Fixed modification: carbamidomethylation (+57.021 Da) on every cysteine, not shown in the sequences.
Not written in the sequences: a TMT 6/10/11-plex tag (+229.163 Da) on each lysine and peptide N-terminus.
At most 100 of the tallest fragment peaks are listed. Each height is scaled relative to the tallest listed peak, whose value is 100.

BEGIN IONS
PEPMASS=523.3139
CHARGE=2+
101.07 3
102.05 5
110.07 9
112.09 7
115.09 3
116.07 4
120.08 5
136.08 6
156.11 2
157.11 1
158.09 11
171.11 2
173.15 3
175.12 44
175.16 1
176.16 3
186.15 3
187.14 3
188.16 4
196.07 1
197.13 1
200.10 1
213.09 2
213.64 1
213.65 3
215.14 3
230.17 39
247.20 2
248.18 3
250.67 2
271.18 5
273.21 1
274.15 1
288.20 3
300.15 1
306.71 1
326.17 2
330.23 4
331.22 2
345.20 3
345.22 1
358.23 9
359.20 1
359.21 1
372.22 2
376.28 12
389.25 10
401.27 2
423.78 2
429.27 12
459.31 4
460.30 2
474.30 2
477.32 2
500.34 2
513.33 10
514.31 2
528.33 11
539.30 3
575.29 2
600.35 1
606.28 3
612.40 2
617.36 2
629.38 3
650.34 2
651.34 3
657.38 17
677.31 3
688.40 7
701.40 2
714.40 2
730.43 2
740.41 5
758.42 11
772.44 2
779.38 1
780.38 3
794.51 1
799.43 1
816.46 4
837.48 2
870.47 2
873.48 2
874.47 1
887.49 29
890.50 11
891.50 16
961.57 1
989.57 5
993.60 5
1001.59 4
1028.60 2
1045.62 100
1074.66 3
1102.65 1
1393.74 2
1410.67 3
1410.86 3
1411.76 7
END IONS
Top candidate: QAVETLR [very high, 98%]
Molecular formula: C42[13C]4H81N12[15N]O14
Calculated mass: 1044.6130 Da
Mass error: +0.2 ppm
Backbone bonds with an ion: 6 of 6
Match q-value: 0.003
Order taken from the database: none
Fragment assignments: {"1045.62": "p", "175.12": "y1", "230.17": "tag ion", "657.38": "b4", "429.27": "b2", "758.42": "b5", "158.09": "y1-NH3", "528.33": "b3", "389.25": "y3", "358.23": "b1", "688.40": "y6", "112.09": "immonium R-NH3", "740.41": "b5-H2O", "271.18": "y2-NH3", "102.05": "immonium E", "330.23": "a1", "101.07": "immonium Q", "288.20": "y2", "629.38": "a4", "617.36": "y5", "514.31": "p-H2O 2+", "372.22": "y3-NH3", "730.43": "a5", "500.34": "a3", "401.27": "a2", "157.11": "y1-H2O"}

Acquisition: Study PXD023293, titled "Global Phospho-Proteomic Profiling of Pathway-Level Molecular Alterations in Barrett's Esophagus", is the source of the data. This one is from Homo sapiens. Recorded for this sample: material: esophageal biopsy; multiplexed: Barrett's esophagus, paired adjacent normal and non-Barrett's control biopsies. Proteolysis was carried out with trypsin. Acquisition instrument: Q Exactive HF-X. Processing: isotope clusters collapsed and converted to charge 1; other peaks left as measured.